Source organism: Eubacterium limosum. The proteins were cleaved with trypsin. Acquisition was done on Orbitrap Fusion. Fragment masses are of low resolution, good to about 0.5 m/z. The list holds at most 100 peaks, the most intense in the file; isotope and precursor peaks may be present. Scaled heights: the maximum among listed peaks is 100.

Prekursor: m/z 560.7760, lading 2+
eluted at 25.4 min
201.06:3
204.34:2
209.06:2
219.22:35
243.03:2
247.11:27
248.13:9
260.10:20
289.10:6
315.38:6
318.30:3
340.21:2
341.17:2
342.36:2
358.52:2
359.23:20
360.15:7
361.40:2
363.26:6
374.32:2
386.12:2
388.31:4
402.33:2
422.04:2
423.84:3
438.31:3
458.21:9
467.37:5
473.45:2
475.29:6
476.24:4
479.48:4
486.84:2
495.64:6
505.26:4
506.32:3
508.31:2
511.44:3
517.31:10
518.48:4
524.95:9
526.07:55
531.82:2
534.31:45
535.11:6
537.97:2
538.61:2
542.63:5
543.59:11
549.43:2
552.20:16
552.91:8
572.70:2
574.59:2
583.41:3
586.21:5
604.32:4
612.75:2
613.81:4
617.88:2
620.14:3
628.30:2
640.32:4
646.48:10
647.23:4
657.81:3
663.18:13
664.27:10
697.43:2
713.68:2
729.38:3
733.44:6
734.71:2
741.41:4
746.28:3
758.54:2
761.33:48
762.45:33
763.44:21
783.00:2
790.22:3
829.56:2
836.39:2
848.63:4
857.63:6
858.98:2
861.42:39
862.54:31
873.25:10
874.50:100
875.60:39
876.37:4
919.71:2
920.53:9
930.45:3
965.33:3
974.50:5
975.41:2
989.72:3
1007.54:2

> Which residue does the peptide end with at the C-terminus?
K = lysine.

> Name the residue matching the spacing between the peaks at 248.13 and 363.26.
The separation is 115.13, consistent with aspartate (D) at residue mass 115.03.

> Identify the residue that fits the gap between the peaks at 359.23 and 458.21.
Delta = 98.98; match: valine (V) (residue mass 99.07).

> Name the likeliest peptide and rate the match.
MQVVNWDTK, probability 0.99

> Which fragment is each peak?
- b2-NH3, 243.03
- y2, 248.13
- b2, 260.10
- b3, 359.23
- b3 iso1, 360.15
- y3, 363.26
- b4, 458.21
- y5, 663.18
- y7, 861.42
- b7, 873.25
- b8, 974.50
- b8 iso1, 975.41

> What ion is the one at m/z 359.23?
At m/z 359.23 the ion is b3, which denotes the first 3 residues (MQV), charge 1+.

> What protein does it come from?
Amino acid ABC transporter substrate-binding protein (B2M23_01920, A0AAC9QRM3), residues 85 to 93 (other genes whose proteins hold it: 2).

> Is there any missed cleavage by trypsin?
None.